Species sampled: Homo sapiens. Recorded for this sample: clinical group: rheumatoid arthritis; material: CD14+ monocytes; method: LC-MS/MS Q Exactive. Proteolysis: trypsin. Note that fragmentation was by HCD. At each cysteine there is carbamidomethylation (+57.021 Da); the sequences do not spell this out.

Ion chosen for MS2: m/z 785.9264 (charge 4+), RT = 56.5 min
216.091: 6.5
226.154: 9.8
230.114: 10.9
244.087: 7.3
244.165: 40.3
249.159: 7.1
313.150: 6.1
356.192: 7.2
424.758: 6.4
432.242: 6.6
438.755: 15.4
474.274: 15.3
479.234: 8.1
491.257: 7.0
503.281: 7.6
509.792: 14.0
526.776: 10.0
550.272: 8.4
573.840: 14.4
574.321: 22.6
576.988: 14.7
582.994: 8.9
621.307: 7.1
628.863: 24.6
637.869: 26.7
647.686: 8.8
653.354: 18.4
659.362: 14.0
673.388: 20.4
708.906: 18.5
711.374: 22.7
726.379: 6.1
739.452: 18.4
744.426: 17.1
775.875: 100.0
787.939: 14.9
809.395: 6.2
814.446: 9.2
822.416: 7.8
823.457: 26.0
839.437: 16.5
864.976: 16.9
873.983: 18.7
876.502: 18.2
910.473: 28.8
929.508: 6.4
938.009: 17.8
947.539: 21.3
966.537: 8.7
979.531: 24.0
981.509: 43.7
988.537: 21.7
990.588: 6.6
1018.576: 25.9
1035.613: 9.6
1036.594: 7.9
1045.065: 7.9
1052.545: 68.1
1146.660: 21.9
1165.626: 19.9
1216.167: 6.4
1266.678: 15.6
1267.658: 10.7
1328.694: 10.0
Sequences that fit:
- LVQRLEHAAKQAAASATQTIAAAQHAASTPK [confident]
Modified residues: none | Elemental formula: C134H226N44O43 | Calculated mass: 3139.6850 Da | Precursor error: -2.7 ppm | Intensity explained: 75% | Bonds covered: 24 of 30 | Source protein: Talin-1 (TLN1, Q9Y490) | Species: Homo sapiens | Neutral mass: 3139.676 Da | Stretches of unproven order: L1-R4, L5-E6, S28-T29, P30-K31
Peak labels:
y11+	1052.55
y10+	981.51
y2+	244.17
y9+	910.47
b11++	637.87
b16++	823.46
b9+	1018.58
b11-H2O++	628.86
b19-H2O++	979.53
y7+	711.37
y6+	574.32
b10+	1146.66
b19++	988.54
b8+	947.54
b12++	673.39
y12+	1165.63
b17++	873.98
b13++	708.91
b6+	739.45
b7+	876.50
b18++	938.01
b14++	744.43
b17-H2O++	864.98
y8+	839.44
y13+	1266.68
b7++	438.76
b8++	474.27
b15++	787.94
b10++	573.84
b9++	509.79
b19+++	659.36
TQ internal	230.11
y11++	526.78
y2-H2O+	226.15
b16-H2O++	814.45
b17+++	582.99
y8-NH3+	822.42
y5+	503.28
y7++	356.19
b4++	249.16
y10++	491.26
a9+	990.59
y4+	432.24